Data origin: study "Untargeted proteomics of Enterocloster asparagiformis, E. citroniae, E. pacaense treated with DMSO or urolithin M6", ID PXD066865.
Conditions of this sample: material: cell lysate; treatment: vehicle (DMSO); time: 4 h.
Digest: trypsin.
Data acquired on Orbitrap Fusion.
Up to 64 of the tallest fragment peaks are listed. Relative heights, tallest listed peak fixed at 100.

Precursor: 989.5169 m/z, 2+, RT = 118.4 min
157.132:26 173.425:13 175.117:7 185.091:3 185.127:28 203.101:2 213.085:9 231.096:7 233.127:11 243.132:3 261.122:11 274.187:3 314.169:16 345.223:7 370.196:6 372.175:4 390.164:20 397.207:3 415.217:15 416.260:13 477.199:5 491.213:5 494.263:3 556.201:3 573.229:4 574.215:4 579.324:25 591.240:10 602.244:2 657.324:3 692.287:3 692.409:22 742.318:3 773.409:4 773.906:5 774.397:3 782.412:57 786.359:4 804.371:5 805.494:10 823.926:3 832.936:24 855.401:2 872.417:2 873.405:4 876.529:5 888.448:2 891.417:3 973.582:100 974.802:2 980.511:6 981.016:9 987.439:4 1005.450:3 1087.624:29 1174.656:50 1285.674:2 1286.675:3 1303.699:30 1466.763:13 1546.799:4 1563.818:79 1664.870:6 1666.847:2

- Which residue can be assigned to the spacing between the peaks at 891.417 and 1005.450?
  Delta = 114.033; match: asparagine (N) (residue mass 114.043).

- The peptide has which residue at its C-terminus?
  R, that is, arginine.

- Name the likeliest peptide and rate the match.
  * ALETPYESNPALLYAAVR, 99%

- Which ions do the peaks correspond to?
  a2+	157.13
y1+	175.12
b2+	185.13
ET-CO internal	203.10
ET-H2O internal	213.09
ET internal	231.10
PY-CO internal	233.13
LE internal	243.13
PY internal	261.12
y2+	274.19
b3+	314.17
y3+	345.22
PYE internal	390.16
b4-H2O+	397.21
b4+	415.22
y4+	416.26
PYES internal	477.20
ETPY internal	491.21
b5-H2O+	494.26
y5+	579.32
PYESN internal	591.24
b6-H2O+	657.32
y6+	692.41
y14-H2O++	773.41
y14-NH3++	773.91
y14++	782.41
b7-H2O+	786.36
b7+	804.37
y7+	805.49
y15-H2O++	823.93
y15++	832.94
b8-H2O+	873.41
y8+	876.53
y16-H2O++	888.45
b8+	891.42
y9+	973.58
precursor-H2O++	980.51
precursor-H2O++ 13C	981.02
b9-H2O+	987.44
b9+	1005.45
y10+	1087.62
y11+	1174.66
y12-NH3+	1286.68
y12+	1303.70
y13+	1466.76
y14-NH3+	1546.80
y14+	1563.82
y15+	1664.87

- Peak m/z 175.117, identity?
  m/z 175.117 = y1+; the last residue (R), charge 1+.

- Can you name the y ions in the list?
  y1, y2, y3, y4, y5, y6, y7, y8, y9, y10, y11, y12, y13, y14 and y15.

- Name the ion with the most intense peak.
  The peak at m/z 973.582 is assigned to y9+, which represents the last 9 residues (PALLYAAVR), charge 1+.

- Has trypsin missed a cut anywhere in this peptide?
  The peptide contains none.